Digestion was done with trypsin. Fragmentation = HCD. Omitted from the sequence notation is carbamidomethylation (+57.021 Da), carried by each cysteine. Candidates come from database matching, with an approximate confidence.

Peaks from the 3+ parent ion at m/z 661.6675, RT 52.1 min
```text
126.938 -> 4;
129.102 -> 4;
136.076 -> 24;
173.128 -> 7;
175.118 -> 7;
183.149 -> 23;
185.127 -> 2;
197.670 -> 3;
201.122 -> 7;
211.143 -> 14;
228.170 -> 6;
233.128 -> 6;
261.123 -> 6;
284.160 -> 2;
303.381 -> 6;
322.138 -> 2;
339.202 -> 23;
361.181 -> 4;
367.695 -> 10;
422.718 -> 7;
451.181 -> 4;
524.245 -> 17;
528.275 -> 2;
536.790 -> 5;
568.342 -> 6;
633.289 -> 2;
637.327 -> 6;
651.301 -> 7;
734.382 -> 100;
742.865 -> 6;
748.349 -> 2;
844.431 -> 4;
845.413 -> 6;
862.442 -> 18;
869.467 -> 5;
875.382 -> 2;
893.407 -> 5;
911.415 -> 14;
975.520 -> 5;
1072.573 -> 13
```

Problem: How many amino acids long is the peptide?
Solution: The peptide has 17 residues.

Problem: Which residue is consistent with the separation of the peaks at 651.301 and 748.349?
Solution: The step is 97.048; proline (P) has residue mass 97.053 and matches it.

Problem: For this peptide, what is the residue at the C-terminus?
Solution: Arginine, i.e. R.

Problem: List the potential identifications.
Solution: VTTGYEPYPLQPIYGER
ID confidence: 0.99

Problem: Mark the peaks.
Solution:
| m/z | ion |
|---|---|
| 175.12 | y1 |
| 361.18 | y3 |
| 524.25 | y4 |
| 637.33 | y5 |
| 734.38 | y6 |
| 367.70 | y6^2+ |
| 862.44 | y7 |
| 975.52 | y8 |
| 1072.57 | y9 |
| 536.79 | y9^2+ |
| 201.12 | b2 |
| 651.30 | b6 |
| 748.35 | b7 |
| 911.42 | b8 |
| 844.43 | y7-18 |
| 845.41 | y7-17 |
| 422.72 | y7-18^2+ |
| 528.28 | y9-17^2+ |
| 284.16 | b3-18 |
| 633.29 | b6-18 |
| 893.41 | b8-18 |
| 173.13 | a2 |
| 183.15 | PL-28 internal |
| 211.14 | PL internal |
| 233.13 | PY-28 internal |
| 261.12 | PY internal |
| 322.14 | TGY internal |
| 339.20 | PLQ internal |
| 451.18 | TGYE internal |
| 136.08 | immonium Y |